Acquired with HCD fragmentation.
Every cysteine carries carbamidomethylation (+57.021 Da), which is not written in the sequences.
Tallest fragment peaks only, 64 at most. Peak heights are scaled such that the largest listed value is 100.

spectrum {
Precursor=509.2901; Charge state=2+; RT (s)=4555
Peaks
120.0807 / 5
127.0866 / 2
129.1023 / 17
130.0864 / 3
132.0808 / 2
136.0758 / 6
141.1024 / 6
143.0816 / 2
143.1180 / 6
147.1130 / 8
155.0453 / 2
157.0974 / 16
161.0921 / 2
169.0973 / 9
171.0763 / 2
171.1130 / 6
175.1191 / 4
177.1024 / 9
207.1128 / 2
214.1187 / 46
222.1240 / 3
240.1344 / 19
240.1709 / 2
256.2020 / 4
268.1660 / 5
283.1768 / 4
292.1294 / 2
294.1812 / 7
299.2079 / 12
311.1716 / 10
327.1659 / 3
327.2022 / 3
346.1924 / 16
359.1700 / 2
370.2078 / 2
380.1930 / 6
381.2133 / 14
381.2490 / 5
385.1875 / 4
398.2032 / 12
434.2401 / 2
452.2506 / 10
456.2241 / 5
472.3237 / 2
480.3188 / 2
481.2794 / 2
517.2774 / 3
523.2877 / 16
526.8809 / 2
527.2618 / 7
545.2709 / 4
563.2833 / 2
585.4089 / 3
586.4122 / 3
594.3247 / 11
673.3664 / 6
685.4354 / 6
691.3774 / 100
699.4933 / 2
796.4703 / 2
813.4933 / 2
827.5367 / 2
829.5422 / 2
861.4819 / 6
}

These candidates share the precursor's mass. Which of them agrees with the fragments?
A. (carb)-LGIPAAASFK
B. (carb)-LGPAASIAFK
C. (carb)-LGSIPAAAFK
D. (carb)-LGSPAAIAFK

Selected: A, (carb)-LGIPAAASFK. The number of matched b and y ions is 12 for A, 6 for B, 5 for C and 6 for D.

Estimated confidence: confident, 99%
Annotated peaks: y1 (147.1130) | y2 (294.1812) | y3 (381.2133) | y4 (452.2506) | y5 (523.2877) | y6 (594.3247) | y7 (691.3774) | y7++ (346.1924) | y9 (861.4819) | b1 (157.0974) | b2 (214.1187) | b3 (327.2022) | y1-NH3 (130.0864) | y4-H2O (434.2401) | y7-H2O (673.3664) | a1 (129.1023) | a3 (299.2079) | internal PA-CO (141.1024) | internal AA (143.0816) | internal GI-CO (143.1180) | internal PA (169.0973) | internal GI (171.1130) | internal PAA (240.1344) | internal GIP (268.1660) | internal PAAA (311.1716) | internal PAAAS (398.2032) | internal PAAASF (545.2709) | immonium F (120.0807)